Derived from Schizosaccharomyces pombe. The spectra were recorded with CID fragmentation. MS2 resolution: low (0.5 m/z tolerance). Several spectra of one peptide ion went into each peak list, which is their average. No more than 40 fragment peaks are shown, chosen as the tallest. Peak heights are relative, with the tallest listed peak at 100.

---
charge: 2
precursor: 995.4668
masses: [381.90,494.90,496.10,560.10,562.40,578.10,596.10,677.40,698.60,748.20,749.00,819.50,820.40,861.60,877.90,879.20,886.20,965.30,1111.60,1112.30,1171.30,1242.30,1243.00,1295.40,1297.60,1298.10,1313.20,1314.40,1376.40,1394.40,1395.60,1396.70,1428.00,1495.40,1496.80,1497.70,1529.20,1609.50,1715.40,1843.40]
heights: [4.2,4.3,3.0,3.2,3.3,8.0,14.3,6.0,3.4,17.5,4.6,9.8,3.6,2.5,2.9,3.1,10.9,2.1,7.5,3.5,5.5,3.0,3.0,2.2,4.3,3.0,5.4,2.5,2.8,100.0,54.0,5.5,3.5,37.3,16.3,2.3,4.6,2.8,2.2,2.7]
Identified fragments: 677.40 (y6); 748.20 (y7 +A); 819.50 (y8 +A); 1297.60 (y11 +WEY); 1394.40 (y12 +P); 1495.40 (y13 +T); 886.20 (y15++ +YI); 381.90 (b3 +SMY); 494.90 (b4 +I); 596.10 (b5 +T); 879.20 (b7 +PW); 1171.30 (b9 +EY); 1242.30 (b10 +A); 1715.40 (b15); 965.30 (y9-NH3); 1376.40 (y12-H2O); 578.10 (b5-H2O); 1295.40 (b11-H2O); 820.40 (y8 M+1); 1395.60 (y12 M+1)
Match: SMYITPWEYAADTSVQK (99%)
Modifications: none | Chemical formula: C90H132N20O29S | Share of listed intensity explained: 78% | Cleavages seen: 10 of 16 | Protein match: dTTP/UTP pyrophosphatase (SPAC3G6.03c, O14141) | Taxon: Schizosaccharomyces pombe | Stretches of unproven order: S1-M2, E8-Y9, D12-V15, Q16-K17